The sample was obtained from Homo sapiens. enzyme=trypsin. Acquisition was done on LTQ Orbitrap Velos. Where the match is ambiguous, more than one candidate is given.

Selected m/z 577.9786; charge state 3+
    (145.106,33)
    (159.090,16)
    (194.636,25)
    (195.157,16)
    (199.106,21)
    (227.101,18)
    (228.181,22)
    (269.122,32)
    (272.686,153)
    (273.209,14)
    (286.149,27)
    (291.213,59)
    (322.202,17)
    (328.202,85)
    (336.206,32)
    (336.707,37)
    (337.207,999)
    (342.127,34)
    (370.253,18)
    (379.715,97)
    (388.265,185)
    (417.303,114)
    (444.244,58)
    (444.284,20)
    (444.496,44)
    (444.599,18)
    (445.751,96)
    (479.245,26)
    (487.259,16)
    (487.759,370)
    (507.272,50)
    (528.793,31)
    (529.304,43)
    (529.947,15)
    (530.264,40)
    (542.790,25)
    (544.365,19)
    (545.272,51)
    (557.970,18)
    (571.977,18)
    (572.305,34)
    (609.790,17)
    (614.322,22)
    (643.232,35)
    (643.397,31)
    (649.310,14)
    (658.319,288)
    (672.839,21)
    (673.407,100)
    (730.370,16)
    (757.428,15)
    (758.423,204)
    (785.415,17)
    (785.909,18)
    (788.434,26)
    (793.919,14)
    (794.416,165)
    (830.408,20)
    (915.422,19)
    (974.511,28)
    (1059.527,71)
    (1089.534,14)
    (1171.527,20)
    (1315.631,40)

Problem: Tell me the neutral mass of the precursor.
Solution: Neutral mass: 1730.914 Da; formula: (m/z − 1.00728) × 3.

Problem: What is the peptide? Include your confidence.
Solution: [iTRAQ4plex]-K[iTRAQ4plex]PEDWDERPK[iTRAQ4plex]
Match confidence: strong

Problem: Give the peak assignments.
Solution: 145.106 = cleaved tag | 159.090 = imm. W | 194.636 = y2++ | 199.106 = int(PE-CO) | 227.101 = int(PE) | 272.686 = y3++ | 286.149 = int(ER) | 291.213 = y1+ | 322.202 = b3++ | 328.202 = y4-H2O++ | 337.207 = y4++ | 342.127 = int(PED) | 370.253 = y2-H2O+ | 379.715 = b4++ | 388.265 = y2+ | 417.303 = b1+ | 479.245 = y6-NH3++ | 487.759 = y6++ | 530.264 = b6++ | 544.365 = y3+ | 545.272 = y7++ | 571.977 = precursor-H2O+++ | 572.305 = precursor-NH3+++ | 609.790 = y8++ | 643.232 = int(PEDWD) | 643.397 = b3+ | 649.310 = y9-H2O++ | 658.319 = y9++ | 672.839 = b8++ | 673.407 = y4+ | 758.423 = b4+ | 788.434 = y5+ | 974.511 = y6+ | 1059.527 = b6+ | 1089.534 = y7+ | 1315.631 = y9+

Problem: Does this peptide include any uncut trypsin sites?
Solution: Count: 0.

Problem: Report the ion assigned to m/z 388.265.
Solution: The signal at m/z 388.265 corresponds to y2+, namely the last 2 residues (PK), charge 1+.